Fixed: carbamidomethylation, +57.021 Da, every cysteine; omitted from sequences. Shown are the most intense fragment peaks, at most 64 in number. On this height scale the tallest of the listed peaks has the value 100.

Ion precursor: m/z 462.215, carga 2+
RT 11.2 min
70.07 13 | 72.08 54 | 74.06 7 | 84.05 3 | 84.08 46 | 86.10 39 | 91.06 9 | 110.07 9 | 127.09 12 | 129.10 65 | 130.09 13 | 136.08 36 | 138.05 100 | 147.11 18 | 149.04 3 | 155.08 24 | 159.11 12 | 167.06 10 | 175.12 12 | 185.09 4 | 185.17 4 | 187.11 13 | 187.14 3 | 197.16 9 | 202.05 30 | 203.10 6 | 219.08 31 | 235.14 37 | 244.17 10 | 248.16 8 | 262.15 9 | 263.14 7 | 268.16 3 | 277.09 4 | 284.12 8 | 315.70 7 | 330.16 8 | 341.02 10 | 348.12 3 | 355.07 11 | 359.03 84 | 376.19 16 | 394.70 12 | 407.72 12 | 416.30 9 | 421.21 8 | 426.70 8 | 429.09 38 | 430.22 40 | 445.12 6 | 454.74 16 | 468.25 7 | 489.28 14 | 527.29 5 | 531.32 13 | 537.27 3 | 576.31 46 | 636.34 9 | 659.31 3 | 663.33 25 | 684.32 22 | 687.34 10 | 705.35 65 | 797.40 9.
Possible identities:
#1 AM(+15.99)ESINSR [99%]
Calculated mass: 922.4178 Da; Cleavages seen: 7 of 7; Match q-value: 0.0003
Annotated peaks:
70.07 13 <none> | 72.08 54 <none> | 74.06 7 <none> | 84.05 3 <immonium E-H2O> | 84.08 46 <none> | 86.10 39 <immonium L/I> | 91.06 9 <none> | 110.07 9 <none> | 127.09 12 <none> | 129.10 65 <none> | 130.09 13 <none> | 136.08 36 <none> | 138.05 100 <none> | 147.11 18 <none> | 149.04 3 <none> | 155.08 24 <b2-CH4SO> | 159.11 12 <none> | 167.06 10 <none> | 175.12 12 <y1> | 185.09 4 <none> | 185.17 4 <none> | 187.11 13 <none> | 187.14 3 <none> | 197.16 9 <none> | 202.05 30 <none> | 203.10 6 <none> | 219.08 31 <b2> | 235.14 37 <none> | 244.17 10 <none> | 248.16 8 <none> | 262.15 9 <y2> | 263.14 7 <none> | 268.16 3 <none> | 277.09 4 <none> | 284.12 8 <b3-CH4SO> | 315.70 7 <none> | 330.16 8 <none> | 341.02 10 <none> | 348.12 3 <b3> | 355.07 11 <none> | 359.03 84 <none> | 376.19 16 <y3> | 394.70 12 <y7-CH4SO^2+> | 407.72 12 <none> | 416.30 9 <none> | 421.21 8 <none> | 426.70 8 <y7^2+> | 429.09 38 <none> | 430.22 40 <parent-CH4SO^2+> | 445.12 6 <none> | 454.74 16 <none> | 468.25 7 <none> | 489.28 14 <y4> | 527.29 5 <none> | 531.32 13 <none> | 537.27 3 <none> | 576.31 46 <y5> | 636.34 9 <none> | 659.31 3 <none> | 663.33 25 <none> | 684.32 22 <none> | 687.34 10 <y6-H2O> | 705.35 65 <y6> | 797.40 9 <none>.

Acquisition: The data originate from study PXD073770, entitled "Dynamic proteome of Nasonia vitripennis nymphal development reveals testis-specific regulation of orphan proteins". The sample analysed here came from Nasonia vitripennis. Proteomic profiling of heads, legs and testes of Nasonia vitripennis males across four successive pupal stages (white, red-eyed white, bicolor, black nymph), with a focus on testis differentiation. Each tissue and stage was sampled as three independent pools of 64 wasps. The protease used was trypsin. The spectra were recorded on Q Exactive HF.